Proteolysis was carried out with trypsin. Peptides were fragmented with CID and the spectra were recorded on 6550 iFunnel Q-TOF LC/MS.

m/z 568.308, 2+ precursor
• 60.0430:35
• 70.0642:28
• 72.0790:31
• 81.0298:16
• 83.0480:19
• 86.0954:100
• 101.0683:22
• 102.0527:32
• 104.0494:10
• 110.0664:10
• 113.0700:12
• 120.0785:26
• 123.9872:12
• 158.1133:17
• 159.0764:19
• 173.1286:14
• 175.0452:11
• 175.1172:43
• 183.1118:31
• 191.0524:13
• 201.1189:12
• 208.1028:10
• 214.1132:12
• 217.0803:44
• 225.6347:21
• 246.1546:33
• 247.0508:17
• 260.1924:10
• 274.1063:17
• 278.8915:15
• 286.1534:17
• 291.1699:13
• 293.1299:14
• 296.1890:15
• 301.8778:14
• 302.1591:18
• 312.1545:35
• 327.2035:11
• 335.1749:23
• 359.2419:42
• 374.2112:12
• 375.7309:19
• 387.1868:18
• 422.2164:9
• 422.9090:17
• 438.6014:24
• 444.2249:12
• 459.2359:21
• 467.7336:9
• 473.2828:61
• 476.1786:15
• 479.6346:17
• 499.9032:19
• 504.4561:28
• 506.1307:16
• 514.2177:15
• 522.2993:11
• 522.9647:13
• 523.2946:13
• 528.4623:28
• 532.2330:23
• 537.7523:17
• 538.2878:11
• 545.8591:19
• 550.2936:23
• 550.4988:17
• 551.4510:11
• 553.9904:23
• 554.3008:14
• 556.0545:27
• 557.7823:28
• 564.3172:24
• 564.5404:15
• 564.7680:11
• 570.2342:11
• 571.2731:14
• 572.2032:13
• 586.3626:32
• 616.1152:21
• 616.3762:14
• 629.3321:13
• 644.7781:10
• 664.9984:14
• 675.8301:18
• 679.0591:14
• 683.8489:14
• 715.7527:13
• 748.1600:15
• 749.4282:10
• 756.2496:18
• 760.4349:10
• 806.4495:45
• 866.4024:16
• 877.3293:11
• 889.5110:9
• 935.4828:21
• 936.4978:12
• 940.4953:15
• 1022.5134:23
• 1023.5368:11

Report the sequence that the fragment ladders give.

Precursor m/z 568.308, charge 2+, neutral mass 1134.601 Da.

The y series is read from the C-terminus and starts from water plus a proton (19.018):
y1 175.1172: +156.0994 = R
y2 246.1546: +71.0374 = A
y3 359.2419: +113.0873 = L/I
y4 473.2828: +114.0409 = N
y5 586.3626: +113.0798 = L/I
y6 749.4282: +163.0656 = Y
y7 806.4495: +57.0213 = G
y8 935.4828: +129.0333 = E
y9 1022.5134: +87.0306 = S
Taking the last y ion from MH+ leaves 113.10 = L/I

It matches LSEGYLNLAR, which is 1134.603 Da by calculation. These steps cannot tell L from I.

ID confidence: 99%
Fragment ions:
60.0430: Imm-S
86.0954: Imm-L/I
173.1286: a2
175.1172: y1
183.1118: b2-H2O
246.1546: y2
312.1545: b3-H2O
359.2419: y3
387.1868: b4
473.2828: y4
532.2330: b5-H2O
586.3626: y5
749.4282: y6
806.4495: y7
935.4828: y8
1022.5134: y9